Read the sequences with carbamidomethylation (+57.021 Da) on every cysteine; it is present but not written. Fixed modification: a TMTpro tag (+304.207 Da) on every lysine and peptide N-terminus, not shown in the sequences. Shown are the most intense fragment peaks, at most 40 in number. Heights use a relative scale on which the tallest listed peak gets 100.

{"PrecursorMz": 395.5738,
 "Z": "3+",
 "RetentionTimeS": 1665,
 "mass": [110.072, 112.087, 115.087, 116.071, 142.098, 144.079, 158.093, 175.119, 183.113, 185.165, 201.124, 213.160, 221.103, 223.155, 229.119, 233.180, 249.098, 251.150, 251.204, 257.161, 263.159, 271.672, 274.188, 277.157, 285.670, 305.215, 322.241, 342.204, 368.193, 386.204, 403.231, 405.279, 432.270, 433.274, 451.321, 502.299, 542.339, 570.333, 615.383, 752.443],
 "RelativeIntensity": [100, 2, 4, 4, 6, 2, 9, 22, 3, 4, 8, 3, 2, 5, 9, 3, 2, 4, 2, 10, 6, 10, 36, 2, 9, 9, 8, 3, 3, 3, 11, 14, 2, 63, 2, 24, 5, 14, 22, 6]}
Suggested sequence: QHLVEVR
ID confidence: 99%
Elemental formula: C46[13C]7H90N14[15N]2O14
Calculated monoisotopic mass: 1183.6998 Da
Precursor mass error: -0.2 ppm
Organism: Homo sapiens
Neutral mass: 1183.700 Da
Identified fragments:
110.072  immonium H
112.087  immonium R-NH3
158.093  y1-NH3
175.119  y1
185.165  internal LV-CO
201.124  internal VE-CO
213.160  internal LV
223.155  internal HL-CO
229.119  internal VE
251.150  internal HL
257.161  y2-NH3
274.188  y2
277.157  b2-NH3++
285.670  b2++
305.215  cleaved tag
342.204  internal LVE
386.204  y3-NH3
403.231  y3
405.279  a1
433.274  b1
502.299  y4
542.339  a2
570.333  b2
615.383  y5
752.443  y6

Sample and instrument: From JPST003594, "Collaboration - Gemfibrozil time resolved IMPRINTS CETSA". The sample derives from Homo sapiens. Recorded for this sample: strain: PC3; fraction: 7. Digestion was done with trypsin. The spectra come from Q Exactive, and fragmentation was by HCD.